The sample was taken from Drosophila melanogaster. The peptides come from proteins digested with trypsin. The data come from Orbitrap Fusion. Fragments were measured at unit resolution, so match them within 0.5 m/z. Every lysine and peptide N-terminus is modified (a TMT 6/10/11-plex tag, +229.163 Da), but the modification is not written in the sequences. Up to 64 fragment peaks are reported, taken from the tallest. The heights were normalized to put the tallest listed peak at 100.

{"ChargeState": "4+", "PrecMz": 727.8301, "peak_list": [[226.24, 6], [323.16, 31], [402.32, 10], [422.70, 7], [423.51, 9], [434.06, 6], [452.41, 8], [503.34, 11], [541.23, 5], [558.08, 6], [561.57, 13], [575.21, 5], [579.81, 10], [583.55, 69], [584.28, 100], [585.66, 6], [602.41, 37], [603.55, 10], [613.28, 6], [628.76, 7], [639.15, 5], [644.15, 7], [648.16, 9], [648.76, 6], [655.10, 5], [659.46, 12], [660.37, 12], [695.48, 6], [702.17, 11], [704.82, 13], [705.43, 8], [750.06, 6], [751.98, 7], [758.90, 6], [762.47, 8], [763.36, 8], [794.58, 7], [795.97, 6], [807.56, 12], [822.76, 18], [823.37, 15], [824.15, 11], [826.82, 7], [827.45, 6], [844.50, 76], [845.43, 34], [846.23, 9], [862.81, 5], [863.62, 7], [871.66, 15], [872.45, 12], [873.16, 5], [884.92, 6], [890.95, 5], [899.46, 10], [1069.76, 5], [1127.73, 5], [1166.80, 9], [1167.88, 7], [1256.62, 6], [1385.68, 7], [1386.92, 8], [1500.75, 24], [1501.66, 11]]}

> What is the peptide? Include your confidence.
TATVGADS[Phospho]DEEDIEPPQPDAGDLTR
ID confidence: 99%

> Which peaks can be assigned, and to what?
b2 at 402.32 | y8^2+ at 422.70 | b3 at 503.34 | b10-H3PO4^2+ at 579.81 | y11^2+ or b4-H2O at 584.28 | b4 at 602.41 | b4 isotope at 603.55 | y12^2+ at 648.16 | b5 at 659.46 | b12-H3PO4^2+ at 702.17 | y13^2+ at 704.82 | y14^2+ at 762.47 | b13^2+ at 807.56 | b14-H3PO4^2+ at 822.76 | y15^2+ at 826.82 | y8 at 844.50 | b15-H3PO4^2+ at 871.66 | y11 at 1166.80 | y11 isotope at 1167.88 | b10 at 1256.62 | b11 at 1385.68 | b12 at 1500.75 | b12 isotope at 1501.66